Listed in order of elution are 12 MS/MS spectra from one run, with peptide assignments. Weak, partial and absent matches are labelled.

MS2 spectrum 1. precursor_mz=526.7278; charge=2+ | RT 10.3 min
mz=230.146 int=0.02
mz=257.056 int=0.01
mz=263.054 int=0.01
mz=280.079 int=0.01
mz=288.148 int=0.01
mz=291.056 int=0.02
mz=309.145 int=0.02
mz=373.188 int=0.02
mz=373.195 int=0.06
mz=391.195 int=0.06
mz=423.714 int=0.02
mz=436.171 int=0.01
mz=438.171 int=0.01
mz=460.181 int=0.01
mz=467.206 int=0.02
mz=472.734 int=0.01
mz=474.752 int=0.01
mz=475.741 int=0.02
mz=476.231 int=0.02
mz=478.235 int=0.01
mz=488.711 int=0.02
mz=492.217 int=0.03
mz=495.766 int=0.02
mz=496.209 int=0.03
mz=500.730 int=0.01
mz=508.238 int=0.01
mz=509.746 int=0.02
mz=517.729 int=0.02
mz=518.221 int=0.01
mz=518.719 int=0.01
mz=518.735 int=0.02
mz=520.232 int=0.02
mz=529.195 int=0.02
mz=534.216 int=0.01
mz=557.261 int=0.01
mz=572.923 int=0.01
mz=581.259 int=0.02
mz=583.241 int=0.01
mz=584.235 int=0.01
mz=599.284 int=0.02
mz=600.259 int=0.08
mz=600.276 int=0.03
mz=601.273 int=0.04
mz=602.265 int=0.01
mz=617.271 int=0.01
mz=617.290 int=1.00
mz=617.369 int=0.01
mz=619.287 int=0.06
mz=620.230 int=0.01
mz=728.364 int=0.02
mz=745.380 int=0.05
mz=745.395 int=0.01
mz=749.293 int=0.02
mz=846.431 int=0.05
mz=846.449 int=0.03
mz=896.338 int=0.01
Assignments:
ion	m/z
y3 +SER	391.195
y4 +E	520.232
y5 +P	617.290
y5 2+	309.145
y6 +K	745.380
y6 2+	373.195
y7 +T	846.431
y7 2+	423.714
b4	436.171
b7 +PES	749.293
y3-H2O	373.188
y5-H2O	599.284
y5-NH3	600.259
y6-NH3	728.364
a3	280.079
parent-H2O 2+	517.729
parent-NH3 2+	518.221
parent-NH3 2+ M+1	518.719
Rank 1: CCTKPESER
Reliability: 99%
Also possible: -
Error: -1.5 ppm
Source protein: Albumin (ALB, P02769)
Position in protein: 460-468

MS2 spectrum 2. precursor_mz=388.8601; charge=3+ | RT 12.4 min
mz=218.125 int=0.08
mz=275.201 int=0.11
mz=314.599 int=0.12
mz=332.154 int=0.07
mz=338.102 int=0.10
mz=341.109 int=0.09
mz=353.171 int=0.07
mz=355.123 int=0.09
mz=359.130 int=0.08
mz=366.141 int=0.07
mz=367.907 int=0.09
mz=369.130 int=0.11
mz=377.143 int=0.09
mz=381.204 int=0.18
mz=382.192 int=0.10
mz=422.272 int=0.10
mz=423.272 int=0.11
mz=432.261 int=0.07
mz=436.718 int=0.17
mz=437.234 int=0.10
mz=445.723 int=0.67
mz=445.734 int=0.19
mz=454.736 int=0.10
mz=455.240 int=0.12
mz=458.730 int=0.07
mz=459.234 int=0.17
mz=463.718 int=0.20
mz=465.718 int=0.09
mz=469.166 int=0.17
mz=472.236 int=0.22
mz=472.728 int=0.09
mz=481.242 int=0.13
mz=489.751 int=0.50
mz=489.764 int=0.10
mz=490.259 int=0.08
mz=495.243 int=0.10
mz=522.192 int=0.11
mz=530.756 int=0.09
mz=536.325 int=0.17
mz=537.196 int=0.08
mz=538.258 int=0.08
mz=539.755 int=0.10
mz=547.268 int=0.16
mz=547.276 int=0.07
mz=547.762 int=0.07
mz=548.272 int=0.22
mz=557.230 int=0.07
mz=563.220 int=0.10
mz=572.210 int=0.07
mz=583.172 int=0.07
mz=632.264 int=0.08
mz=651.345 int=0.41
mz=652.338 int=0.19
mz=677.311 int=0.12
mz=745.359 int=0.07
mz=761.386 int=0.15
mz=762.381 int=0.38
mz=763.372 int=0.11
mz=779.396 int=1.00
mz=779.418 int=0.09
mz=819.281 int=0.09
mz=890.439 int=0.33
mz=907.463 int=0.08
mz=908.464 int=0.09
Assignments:
ion	m/z
y4	536.325
y5 +N[Deamidated]	651.345
y6 +Q	779.396
y7 +Q	907.463
y8 2+ +A	489.751
y9 2+ +D	547.268
y6-NH3	762.381
y7-NH3	890.439
y7-NH3 2+	445.723
y8-NH3 2+	481.242
y9-H2O 2+	538.258
y7 M+1	908.464
Rank 1: ADAQQN[Deamidated]KFNK
Reliability: 95%
Also possible: -
Error: +1.2 ppm
Source protein: Immunoglobulin G-binding protein A (spa, P38507)
Position in protein: 93-102

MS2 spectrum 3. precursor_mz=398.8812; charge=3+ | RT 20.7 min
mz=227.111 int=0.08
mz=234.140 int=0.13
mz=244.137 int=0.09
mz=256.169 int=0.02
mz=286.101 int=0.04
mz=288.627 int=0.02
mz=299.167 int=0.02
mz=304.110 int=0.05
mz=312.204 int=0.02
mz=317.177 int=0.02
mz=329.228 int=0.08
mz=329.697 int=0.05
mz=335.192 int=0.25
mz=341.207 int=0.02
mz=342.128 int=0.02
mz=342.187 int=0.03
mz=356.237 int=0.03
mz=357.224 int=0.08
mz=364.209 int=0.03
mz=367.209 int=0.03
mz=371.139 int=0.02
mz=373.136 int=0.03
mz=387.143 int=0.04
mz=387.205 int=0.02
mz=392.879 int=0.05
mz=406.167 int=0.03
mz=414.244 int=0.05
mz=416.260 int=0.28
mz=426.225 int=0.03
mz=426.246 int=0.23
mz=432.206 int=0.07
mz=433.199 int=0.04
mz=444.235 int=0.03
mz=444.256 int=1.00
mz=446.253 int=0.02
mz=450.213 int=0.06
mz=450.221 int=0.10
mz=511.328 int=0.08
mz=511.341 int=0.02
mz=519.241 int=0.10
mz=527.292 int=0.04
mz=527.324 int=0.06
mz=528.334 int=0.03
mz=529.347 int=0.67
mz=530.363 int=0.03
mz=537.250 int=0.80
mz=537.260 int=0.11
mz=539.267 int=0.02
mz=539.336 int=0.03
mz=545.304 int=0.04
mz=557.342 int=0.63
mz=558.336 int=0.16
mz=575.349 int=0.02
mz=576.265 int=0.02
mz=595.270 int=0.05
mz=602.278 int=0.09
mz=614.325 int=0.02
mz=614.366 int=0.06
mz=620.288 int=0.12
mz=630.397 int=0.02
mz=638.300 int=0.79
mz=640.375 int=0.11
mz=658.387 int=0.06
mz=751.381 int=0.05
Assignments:
ion	m/z
y3 +TSK	335.192
y4 +D	450.221
y5 +S	537.250
y6 +T	638.300
y7 +I	751.381
b2 +SR	244.137
b3 +I	357.224
b4 +S	444.256
b5 +I	557.342
b6 +T	658.387
b6 2+	329.697
y3-H2O	317.177
y4-H2O	432.206
y5-H2O	519.241
y6-H2O	620.288
y10-H2O 2+	545.304
b2-NH3	227.111
b4-H2O	426.246
b6-H2O	640.375
b7-H2O 2+	364.209
a3	329.228
a4	416.260
a5	529.347
parent-H2O 3+	392.879
Rank 1: SRISITSDTSK
Reliability: 75%
Also possible: something unlisted - 25%

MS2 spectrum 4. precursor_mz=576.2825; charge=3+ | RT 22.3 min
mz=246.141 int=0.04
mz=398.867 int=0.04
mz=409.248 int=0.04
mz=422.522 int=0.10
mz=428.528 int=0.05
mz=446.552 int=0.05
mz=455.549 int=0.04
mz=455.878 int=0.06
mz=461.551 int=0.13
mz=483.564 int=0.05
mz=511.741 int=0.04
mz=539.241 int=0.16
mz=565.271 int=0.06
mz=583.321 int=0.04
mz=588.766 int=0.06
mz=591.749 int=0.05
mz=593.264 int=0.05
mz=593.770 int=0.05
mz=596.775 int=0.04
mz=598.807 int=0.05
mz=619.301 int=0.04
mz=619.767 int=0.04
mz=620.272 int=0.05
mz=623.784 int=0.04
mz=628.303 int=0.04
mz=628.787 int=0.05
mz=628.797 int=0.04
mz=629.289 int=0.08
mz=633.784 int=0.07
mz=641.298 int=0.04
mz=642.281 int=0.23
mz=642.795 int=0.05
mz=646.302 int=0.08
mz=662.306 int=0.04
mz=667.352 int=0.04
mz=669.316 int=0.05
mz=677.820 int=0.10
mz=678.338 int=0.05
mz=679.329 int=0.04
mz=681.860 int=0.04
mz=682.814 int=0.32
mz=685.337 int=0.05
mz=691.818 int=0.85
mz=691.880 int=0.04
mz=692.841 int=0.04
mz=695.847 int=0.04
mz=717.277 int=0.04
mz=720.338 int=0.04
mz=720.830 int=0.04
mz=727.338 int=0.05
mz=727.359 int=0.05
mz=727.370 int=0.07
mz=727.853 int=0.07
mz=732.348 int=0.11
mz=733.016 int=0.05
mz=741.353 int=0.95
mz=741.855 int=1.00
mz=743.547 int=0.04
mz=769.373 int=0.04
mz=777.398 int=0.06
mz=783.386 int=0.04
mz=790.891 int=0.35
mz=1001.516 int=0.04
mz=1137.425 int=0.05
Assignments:
ion	m/z
y2 +VQ	246.141
b4	539.241
b5 +K	667.352
b8 2+ +PEE	511.741
b9 2+ +C[Carbamidomethyl]	591.749
b10 2+ +T	642.281
b11 2+ +V	691.818
b12 2+ +V	741.353
b13 2+ +V	790.891
b11-H2O 2+	682.814
b12-H2O 2+	732.348
b12 2+ M+1	741.855
Rank 1: RHNMKPEEC[Carbamidomethyl]TVVVQ
Reliability: 99%
Also possible: -
Error: -2.0 ppm
Source protein: Glutamate dehydrogenase (NEF87_004432, A0ABY6HZ48)
Position in protein: 204-217

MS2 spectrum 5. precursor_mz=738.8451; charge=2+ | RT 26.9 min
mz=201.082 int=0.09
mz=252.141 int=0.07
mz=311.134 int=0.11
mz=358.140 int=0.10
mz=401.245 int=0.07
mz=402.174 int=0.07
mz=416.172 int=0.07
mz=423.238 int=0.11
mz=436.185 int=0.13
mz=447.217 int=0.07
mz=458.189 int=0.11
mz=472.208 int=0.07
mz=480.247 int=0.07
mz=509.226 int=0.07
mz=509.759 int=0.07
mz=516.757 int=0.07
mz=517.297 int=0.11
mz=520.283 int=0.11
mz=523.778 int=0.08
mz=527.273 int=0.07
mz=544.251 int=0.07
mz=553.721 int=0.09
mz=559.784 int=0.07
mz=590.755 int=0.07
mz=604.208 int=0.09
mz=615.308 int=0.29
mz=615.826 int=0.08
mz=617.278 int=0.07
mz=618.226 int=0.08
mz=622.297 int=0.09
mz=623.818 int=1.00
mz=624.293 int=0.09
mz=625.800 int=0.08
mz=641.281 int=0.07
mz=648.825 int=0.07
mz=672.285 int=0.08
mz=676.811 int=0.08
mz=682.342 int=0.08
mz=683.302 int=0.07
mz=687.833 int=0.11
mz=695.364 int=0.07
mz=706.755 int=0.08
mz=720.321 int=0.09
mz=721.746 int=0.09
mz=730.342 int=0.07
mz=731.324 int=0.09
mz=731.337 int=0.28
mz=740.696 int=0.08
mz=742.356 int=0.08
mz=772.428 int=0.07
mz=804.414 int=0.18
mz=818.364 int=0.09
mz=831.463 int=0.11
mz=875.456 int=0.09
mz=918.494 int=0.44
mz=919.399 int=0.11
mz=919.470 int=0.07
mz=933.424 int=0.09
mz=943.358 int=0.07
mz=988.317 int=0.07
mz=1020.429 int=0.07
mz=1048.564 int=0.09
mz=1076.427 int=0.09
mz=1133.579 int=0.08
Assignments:
ion	m/z
y5	517.297
y8 +TNV	831.463
y9 +S	918.494
y10 2+ +Q	523.778
y11 +S	1133.579
y12 2+ +P[Oxidation]	623.818
y12-NH3 2+	615.308
b9-NH3	943.358
Rank 1: DDP[Oxidation]SQSTNVLGEAK
Reliability: 40%
Also possible: something unlisted - 60%

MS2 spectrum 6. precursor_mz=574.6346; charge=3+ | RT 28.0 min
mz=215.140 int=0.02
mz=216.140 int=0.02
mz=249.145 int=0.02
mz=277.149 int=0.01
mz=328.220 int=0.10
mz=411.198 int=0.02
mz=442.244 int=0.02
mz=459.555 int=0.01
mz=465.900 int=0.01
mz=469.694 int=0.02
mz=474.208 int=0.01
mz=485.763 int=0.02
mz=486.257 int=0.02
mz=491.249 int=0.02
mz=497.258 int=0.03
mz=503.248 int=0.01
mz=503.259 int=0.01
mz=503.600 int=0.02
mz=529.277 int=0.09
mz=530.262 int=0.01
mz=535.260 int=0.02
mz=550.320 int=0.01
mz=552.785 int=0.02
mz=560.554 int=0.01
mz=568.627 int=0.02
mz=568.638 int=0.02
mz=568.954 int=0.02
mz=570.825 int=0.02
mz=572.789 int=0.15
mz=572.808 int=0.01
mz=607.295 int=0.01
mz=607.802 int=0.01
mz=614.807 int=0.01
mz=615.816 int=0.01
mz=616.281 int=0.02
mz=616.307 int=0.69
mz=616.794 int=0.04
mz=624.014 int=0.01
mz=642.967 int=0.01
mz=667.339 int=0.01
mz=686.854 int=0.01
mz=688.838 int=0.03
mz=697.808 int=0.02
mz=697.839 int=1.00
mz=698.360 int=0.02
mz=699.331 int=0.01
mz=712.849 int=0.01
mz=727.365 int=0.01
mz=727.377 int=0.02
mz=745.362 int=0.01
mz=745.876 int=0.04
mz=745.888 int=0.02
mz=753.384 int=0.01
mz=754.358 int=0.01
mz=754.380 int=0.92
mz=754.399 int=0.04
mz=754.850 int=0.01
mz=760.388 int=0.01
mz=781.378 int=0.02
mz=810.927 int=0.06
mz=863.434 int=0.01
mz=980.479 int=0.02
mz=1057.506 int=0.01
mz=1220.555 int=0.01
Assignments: nothing assigned
Rank 1: no peptide assigned

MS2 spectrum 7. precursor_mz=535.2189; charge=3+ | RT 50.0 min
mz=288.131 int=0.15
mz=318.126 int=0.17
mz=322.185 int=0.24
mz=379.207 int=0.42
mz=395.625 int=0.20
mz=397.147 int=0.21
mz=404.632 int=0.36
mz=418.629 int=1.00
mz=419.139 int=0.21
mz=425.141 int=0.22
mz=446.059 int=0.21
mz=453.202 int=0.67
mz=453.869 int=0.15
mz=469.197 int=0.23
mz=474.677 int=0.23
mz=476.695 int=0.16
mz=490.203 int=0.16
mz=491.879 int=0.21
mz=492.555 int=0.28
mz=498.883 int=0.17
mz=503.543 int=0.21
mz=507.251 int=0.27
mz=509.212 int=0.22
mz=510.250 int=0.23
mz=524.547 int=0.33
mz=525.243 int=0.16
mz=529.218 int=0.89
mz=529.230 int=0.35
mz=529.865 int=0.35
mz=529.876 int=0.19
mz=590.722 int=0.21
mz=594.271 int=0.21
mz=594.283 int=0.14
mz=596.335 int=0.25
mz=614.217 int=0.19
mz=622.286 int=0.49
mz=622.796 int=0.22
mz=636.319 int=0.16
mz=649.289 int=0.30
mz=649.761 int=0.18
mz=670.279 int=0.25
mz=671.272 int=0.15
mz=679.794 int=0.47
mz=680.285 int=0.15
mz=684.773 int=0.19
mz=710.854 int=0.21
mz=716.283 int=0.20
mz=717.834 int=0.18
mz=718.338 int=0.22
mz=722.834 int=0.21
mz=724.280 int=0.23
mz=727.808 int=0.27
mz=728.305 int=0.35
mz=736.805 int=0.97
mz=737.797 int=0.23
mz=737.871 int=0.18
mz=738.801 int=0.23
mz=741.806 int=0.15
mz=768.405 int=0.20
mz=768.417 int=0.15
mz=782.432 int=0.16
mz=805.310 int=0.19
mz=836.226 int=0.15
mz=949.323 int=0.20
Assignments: nothing assigned
Rank 1: no reliable match

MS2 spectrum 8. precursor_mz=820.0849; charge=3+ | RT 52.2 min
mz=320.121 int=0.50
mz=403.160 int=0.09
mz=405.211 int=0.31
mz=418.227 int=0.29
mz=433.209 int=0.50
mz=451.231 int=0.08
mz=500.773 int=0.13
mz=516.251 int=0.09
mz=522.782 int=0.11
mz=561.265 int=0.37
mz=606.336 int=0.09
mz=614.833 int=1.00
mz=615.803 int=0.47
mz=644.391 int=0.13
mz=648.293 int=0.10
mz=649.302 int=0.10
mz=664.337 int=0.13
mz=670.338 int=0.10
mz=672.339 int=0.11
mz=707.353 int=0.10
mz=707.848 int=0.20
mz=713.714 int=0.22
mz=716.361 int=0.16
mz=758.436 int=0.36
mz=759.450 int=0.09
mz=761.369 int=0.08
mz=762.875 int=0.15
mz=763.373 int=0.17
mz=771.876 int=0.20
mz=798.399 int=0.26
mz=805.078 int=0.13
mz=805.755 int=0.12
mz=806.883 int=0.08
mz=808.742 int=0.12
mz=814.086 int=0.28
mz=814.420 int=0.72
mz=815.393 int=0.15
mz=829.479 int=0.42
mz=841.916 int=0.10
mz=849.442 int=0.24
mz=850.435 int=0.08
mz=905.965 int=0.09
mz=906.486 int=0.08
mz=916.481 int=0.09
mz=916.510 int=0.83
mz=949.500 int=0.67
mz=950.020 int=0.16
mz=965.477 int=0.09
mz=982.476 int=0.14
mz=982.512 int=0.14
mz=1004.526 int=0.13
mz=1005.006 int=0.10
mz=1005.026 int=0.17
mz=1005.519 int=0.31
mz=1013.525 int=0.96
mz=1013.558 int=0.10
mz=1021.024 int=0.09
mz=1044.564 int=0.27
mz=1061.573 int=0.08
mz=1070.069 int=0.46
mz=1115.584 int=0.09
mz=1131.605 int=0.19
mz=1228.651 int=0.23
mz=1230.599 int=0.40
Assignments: nothing assigned
Rank 1: not identified

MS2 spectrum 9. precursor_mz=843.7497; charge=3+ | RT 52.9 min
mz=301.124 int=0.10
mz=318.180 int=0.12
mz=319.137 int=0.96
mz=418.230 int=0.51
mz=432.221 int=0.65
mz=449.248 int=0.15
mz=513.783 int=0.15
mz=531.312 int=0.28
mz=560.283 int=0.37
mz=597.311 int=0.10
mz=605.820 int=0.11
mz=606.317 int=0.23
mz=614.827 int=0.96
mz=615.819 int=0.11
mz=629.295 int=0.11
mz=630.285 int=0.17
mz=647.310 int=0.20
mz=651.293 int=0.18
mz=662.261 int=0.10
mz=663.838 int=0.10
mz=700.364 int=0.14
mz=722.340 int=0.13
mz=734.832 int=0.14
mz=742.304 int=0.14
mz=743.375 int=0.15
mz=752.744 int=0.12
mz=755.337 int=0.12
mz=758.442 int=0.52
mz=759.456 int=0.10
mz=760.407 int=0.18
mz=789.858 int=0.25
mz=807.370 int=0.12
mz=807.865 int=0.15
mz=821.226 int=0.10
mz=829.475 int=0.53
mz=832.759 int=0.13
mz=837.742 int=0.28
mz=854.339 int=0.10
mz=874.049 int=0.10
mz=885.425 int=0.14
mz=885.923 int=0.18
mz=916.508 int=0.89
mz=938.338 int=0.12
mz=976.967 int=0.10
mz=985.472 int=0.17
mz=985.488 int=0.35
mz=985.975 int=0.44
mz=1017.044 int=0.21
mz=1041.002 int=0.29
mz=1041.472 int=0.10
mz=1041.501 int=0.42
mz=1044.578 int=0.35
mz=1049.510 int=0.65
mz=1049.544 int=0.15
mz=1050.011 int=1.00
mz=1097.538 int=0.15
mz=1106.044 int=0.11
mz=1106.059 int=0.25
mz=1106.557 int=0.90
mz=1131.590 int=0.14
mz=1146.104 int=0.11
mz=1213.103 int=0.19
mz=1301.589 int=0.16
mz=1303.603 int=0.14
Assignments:
ion	m/z
y7	760.407
y8 +R	916.508
y21 2+	1106.557
b13	1303.603
b19 2+	976.967
b22 2+ +GIA	1097.538
y7-NH3	743.375
Rank 1: DNSESLGINSSKAGDHRAIGIAC[Carbamidomethyl]R isolated at M+1
Reliability: 60%
Also possible: something unlisted - 40%

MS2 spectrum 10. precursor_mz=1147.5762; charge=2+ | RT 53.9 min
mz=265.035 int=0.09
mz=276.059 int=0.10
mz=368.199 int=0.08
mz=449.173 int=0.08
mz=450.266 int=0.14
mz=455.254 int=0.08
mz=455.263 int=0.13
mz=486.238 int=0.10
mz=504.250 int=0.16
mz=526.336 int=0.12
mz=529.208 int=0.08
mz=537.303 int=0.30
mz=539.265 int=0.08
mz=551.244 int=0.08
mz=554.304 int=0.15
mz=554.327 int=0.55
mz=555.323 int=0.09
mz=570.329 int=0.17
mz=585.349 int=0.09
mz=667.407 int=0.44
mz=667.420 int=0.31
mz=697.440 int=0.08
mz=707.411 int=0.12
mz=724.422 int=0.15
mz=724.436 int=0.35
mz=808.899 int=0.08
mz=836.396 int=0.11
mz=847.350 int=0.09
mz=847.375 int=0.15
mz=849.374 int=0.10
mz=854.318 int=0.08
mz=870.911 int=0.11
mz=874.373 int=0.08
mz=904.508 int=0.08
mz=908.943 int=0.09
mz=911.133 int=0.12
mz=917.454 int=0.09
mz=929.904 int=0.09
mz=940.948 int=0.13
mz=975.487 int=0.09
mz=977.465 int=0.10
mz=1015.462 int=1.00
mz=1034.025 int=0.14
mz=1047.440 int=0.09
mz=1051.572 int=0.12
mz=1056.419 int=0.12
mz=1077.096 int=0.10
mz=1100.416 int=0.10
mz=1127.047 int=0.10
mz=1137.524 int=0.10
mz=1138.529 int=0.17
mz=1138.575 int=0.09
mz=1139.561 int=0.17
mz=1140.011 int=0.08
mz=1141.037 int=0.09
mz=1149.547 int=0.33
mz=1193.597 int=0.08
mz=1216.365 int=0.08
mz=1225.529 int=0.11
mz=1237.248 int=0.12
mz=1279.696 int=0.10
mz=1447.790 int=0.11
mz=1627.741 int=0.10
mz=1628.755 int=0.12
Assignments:
ion	m/z
y5	504.250
y8 +PDM	847.375
y10 +PA	1015.462
y16	1627.741
y17 2+ +I	870.911
y19 2+ +NV	977.465
y20 2+ +I	1034.025
b4	455.263
b5 +V	554.327
b6 +I	667.420
b7 +G	724.436
b10 +PET	1051.572
b12 +DI	1279.696
b14 +PA	1447.790
y5-H2O	486.238
b5-NH3	537.303
b7-NH3	707.411
a5	526.336
parent-H2O 2+	1138.575
y16 M+1	1628.755
Rank 1: NIINVIGPETDIPAPDMNTGGR
Reliability: 90%
Also possible: -
Error: +0.3 ppm
Source protein: Glutamate dehydrogenase (NEF87_004432, A0ABY6HZ48)
Position in protein: 131-152

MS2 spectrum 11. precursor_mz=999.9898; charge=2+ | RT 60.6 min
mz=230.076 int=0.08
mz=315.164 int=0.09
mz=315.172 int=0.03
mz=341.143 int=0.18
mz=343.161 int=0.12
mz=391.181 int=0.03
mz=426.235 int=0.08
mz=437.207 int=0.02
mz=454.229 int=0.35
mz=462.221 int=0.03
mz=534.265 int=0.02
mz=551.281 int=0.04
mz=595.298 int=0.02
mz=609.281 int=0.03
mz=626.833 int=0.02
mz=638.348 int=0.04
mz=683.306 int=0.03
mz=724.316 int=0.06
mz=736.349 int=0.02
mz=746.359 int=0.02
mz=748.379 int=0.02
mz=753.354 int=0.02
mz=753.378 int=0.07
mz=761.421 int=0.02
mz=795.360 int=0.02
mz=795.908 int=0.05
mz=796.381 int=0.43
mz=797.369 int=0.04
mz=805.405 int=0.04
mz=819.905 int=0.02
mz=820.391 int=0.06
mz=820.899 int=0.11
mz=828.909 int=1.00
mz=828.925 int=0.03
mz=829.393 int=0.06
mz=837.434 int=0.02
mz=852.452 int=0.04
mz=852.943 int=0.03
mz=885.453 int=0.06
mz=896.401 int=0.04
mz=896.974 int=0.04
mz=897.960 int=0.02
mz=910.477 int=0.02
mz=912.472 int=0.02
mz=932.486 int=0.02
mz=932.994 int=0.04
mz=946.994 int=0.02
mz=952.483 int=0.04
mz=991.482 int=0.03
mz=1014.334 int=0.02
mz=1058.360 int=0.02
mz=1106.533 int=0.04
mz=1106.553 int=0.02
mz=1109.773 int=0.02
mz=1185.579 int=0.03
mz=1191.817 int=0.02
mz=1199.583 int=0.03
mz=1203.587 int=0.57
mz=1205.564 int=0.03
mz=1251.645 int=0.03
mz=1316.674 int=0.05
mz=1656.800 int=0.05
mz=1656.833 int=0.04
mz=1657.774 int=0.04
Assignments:
ion	m/z
y3 +EDK	391.181
y4 +A	462.221
y5 +F	609.281
y6 +D	724.316
y7 +A	795.360
y8 +T	896.401
y10 +PL	1106.533
y11 +P	1203.587
y12 +L	1316.674
y15 +PEN	1656.800
y15 2+	828.909
y16 2+ +I	885.453
b2 +[Carbamyl]-DA	230.076
b3 +I	343.161
b6 +PEN	683.306
b7 +L	796.381
y11-H2O	1185.579
y15-H2O 2+	819.905
y15-NH3 2+	820.391
y17-NH3 2+	912.472
a3	315.164
parent-NH3 2+	991.482
PEN internal	341.143
IPEN internal	454.229
PENLP internal	551.281
y15-NH3 2+ M+1	820.899
Rank 1: [Carbamyl]-DAIPENLPPLTADFAEDK
Reliability: 85%
Also possible: something unlisted - 15%
Error: +3.4 ppm
Source protein: Albumin (ALB, P02769)
Position in protein: 319-336

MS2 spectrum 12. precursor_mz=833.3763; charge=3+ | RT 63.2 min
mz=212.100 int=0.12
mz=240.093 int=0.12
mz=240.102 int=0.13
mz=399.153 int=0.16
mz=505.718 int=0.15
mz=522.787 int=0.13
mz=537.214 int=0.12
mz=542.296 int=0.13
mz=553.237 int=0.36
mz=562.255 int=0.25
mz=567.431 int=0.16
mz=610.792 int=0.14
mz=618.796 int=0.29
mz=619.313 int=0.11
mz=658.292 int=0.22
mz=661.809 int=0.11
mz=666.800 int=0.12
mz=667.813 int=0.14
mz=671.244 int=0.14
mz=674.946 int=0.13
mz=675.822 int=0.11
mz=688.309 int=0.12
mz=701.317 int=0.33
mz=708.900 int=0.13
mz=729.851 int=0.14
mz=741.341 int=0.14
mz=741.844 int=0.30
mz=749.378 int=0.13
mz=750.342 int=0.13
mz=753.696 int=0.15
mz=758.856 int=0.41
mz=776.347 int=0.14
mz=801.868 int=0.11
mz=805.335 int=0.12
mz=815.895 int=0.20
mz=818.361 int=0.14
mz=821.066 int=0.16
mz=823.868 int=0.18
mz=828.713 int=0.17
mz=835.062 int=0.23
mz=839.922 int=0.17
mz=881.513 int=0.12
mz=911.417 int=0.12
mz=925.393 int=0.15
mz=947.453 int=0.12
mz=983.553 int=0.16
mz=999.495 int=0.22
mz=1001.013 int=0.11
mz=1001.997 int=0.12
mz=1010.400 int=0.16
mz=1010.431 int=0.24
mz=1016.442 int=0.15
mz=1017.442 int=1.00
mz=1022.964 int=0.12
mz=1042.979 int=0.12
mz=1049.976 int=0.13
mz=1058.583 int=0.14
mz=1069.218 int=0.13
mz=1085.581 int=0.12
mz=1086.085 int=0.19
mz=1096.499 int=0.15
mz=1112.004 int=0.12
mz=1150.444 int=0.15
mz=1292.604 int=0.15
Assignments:
ion	m/z
y4	562.255
y8	1017.442
y11 2+ +LNM	688.309
b8	1010.431
y18-H2O 2+	1112.004
b2-H2O	240.102
b5-H2O	553.237
Rank 1: EQQNAFYEILNMP[Oxidation]NLN[Deamidated]EEQ[Deamidated]R
Reliability: 35%
Also possible: something unlisted - 65%

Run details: organism=Candidatus Lokiarchaeum ossiferum. The study asks which proteins interact with the archaeal actin homologue (Lokiactin) in the Asgard archaeon Candidatus Lokiarchaeum ossiferum, as part of work on actin-dependent protrusion dynamics and crawling motility. Formaldehyde-crosslinked enrichment cultures were lysed, and Lokiactin complexes were immunoprecipitated with an anti-Lokiactin antibody, with IgG beads as the negative control, in replicate pull-downs. Sample details: material: formaldehyde-crosslinked cell lysate; treatment: IgG beads (control); extract: immunoprecipitation, on-bead digest. The peptides result from digestion with trypsin. Instrument of acquisition: timsTOF HT.